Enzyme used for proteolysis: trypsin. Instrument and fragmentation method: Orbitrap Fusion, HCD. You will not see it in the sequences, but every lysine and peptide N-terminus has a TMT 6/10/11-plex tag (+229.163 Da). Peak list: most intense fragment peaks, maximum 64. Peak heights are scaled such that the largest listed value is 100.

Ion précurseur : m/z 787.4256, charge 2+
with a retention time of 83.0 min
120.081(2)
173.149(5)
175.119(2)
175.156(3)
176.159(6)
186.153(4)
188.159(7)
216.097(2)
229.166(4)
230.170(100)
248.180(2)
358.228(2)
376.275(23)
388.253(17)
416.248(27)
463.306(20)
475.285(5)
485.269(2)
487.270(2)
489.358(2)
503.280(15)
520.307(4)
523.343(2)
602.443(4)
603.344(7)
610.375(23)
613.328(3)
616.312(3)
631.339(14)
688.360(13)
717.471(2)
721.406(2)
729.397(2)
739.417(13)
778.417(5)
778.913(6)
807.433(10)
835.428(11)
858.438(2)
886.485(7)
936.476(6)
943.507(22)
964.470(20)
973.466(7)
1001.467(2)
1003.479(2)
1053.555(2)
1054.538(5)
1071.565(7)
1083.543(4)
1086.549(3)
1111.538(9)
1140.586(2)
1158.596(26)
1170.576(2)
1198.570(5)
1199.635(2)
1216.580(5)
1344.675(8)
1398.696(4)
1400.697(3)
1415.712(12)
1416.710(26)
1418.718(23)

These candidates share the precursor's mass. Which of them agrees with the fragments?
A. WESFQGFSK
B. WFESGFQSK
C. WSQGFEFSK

C, that is, WSQGFEFSK. Number of matched b and y ions: 8 for A, 6 for B and 16 for C.

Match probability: 0.99
Peak identities: 376.275 = y1 | 463.306 = y2 | 610.375 = y3 | 739.417 = y4 | 886.485 = y5 | 943.507 = y6 | 1071.565 = y7 | 1158.596 = y8 | 416.248 = b1 | 503.280 = b2 | 631.339 = b3 | 688.360 = b4 | 835.428 = b5 | 964.470 = b6 | 1111.538 = b7 | 1198.570 = b8 | 721.406 = y4-H2O | 1053.555 = y7-H2O | 1054.538 = y7-NH3 | 1140.586 = y8-H2O | 485.269 = b2-H2O | 613.328 = b3-H2O | 388.253 = a1 | 475.285 = a2 | 603.344 = a3 | 807.433 = a5 | 936.476 = a6 | 1083.543 = a7 | 1170.576 = a8 | 778.417 = precursor-H2O++ | 778.913 = precursor-NH3++ | 216.097 = int. SQ | 120.081 = imm F | 230.170 = tag ion
Likely interfering peptide: QEELEDLIK (2+), giving 487.270 = b2 | 489.358 = y2 | 602.443 = y3 | 616.312 = b3 | 717.471 = y4 | 729.397 = b4 | 858.438 = b5 | 973.466 = b6 | 1086.549 = b7 | 1199.635 = b8